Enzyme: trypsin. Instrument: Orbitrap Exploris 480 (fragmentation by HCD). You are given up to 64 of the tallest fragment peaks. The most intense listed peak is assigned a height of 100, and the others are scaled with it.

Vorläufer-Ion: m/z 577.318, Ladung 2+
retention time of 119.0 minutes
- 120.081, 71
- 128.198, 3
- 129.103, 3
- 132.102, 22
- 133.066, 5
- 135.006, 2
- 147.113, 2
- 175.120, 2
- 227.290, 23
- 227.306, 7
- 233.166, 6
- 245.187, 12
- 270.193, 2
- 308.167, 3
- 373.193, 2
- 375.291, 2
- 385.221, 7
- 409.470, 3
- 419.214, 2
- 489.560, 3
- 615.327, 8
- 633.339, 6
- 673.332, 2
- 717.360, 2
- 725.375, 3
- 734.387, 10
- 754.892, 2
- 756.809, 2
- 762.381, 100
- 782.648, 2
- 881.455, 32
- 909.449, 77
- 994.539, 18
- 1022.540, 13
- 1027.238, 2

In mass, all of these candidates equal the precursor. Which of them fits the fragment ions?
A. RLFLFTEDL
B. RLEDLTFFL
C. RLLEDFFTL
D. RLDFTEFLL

Answer: D

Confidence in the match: 99%
What each peak is: 120.081 imm(F), 132.102 y1, 245.187 y2, 270.193 b2, 308.167 b5-H2O^2+, 385.221 b3, 615.327 b5-H2O, 633.339 b5, 734.387 a6, 762.381 b6, 881.455 a7, 909.449 b7, 994.539 a8, 1022.540 b8